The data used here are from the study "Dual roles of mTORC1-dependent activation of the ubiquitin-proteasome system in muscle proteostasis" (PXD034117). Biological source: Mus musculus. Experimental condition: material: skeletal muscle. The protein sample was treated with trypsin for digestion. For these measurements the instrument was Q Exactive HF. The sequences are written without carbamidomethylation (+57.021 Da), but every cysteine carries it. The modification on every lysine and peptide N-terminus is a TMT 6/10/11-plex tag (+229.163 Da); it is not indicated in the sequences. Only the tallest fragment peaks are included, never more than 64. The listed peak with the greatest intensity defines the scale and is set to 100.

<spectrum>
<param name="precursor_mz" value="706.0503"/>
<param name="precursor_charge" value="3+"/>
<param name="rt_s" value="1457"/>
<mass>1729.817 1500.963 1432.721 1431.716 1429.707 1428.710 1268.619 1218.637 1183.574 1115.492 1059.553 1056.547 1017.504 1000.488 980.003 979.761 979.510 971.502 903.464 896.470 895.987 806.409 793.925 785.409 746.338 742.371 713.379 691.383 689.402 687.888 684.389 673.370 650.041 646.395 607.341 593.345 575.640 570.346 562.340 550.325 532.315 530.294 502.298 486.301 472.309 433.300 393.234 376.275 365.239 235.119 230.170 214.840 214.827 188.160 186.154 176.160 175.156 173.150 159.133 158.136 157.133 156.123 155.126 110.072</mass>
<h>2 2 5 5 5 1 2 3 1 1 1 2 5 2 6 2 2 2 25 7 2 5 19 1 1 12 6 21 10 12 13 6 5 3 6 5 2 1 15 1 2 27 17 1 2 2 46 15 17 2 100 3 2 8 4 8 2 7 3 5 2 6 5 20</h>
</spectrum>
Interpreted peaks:
110.072: Imm-H
230.170: tag ion
235.119: int(HP)
365.239: a1
376.275: y1
393.234: b1
472.309: int(KN)
502.298: a2
530.294: b2
562.340: y3
570.346: int(PDK)
607.341: b6^2
673.370: y4-18
684.389: int(PDKN)
687.888: y8^2
691.383: y4
713.379: b8^2
742.371: b4
785.409: y10-17^2
793.925: y10^2
806.409: y5
896.470: int(PDKNPD)
903.464: y6
1000.488: y7-17
1017.504: y7
Candidate: YHPDKNPDEGEK (99%)
Error: +4.0 ppm | Bonds covered: 9 of 11 | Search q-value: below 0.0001 | Neutral mass: 2115.129 Da | Order taken from the database: P3-D4, G10-E11